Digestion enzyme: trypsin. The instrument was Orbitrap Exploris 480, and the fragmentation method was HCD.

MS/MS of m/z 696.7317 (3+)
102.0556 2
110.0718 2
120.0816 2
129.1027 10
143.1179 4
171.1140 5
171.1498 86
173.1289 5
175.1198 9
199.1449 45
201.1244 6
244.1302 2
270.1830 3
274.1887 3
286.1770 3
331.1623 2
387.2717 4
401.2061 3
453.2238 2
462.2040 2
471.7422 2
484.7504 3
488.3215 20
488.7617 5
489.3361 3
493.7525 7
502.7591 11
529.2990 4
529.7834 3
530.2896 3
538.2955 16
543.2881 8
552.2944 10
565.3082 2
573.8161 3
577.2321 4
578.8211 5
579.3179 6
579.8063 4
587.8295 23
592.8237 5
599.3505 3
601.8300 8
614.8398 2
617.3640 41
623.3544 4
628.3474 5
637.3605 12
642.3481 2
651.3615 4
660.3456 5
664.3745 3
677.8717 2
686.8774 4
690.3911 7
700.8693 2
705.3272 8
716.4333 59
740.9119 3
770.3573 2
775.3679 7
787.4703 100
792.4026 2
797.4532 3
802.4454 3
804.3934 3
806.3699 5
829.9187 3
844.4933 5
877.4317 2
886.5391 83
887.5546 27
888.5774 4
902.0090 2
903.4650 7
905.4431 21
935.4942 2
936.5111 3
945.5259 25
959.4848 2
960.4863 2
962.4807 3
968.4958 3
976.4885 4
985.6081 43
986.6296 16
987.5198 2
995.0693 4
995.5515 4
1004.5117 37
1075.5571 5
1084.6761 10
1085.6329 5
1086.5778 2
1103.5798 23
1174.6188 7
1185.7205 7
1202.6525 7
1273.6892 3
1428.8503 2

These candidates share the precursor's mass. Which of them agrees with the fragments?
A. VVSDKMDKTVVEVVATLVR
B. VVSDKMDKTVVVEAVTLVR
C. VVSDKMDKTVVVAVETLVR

C = VVSDKMDKTVVVAVETLVR. Counting the matched b and y ions gives 26 for A, 28 for B and 31 for C.

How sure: almost certain, 99%
Annotated peaks:
mz,ion
102.0556,E immonium
143.1179,int VA-CO
171.1140,int VA
171.1498,a2
173.1289,int TV-CO
175.1198,y1
199.1449,b2
201.1244,int TV
244.1302,int DK
270.1830,int VVA
274.1887,y2
286.1770,b3
331.1623,int SDK
387.2717,y3
401.2061,b4
462.2040,int SDKM
488.3215,y4
493.7525,b9-H2O(2+)
502.7591,b9(2+)
529.2990,b5
543.2881,b10-H2O(2+)
552.2944,b10(2+)
592.8237,b11-H2O(2+)
599.3505,y5-H2O
601.8300,b11(2+)
617.3640,y5
651.3615,b12(2+)
660.3456,b6
677.8717,b13-H2O(2+)
686.8774,b13(2+)
716.4333,y6
775.3679,b7
787.4703,y7
844.4933,y15(2+)
886.5391,y8
902.0090,y16(2+)
903.4650,b8
945.5259,y17(2+)
985.6081,y9
995.0693,y18(2+)
1004.5117,b9
1084.6761,y10
1103.5798,b10
1185.7205,y11
1202.6525,b11
1428.8503,y13